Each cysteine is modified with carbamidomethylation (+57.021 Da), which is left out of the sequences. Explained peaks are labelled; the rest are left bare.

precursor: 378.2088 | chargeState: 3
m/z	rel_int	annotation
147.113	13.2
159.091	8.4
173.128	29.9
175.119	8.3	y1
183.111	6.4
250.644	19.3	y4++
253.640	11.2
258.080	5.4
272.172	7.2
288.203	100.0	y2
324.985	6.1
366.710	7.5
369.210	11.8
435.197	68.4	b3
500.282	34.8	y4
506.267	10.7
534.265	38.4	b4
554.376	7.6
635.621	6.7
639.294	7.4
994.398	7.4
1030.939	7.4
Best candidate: YRDVVPDIR
Conf.: almost certain, 99%
Chemical formula: C50H81N15O15
Calculated monoisotopic mass: 1131.6037 Da
Mass error: +0.8 ppm
Matched intensity: 64%
Bond coverage: 5 of 8
Neutral mass: 1131.605 Da
Order taken from the database: Y1-D3, P6-D7

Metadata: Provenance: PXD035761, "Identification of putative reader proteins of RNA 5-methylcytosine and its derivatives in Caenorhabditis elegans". Sample source (organism): Caenorhabditis elegans. Sample details: material: whole worm lysate, RNA bait pulldown; time: gravid adult; medium: NGM plates with E. coli HB101. The digesting enzyme was trypsin. For these measurements the instrument was Q Exactive. Where isotope peaks gave a fragment's charge, it was converted to its singly charged m/z.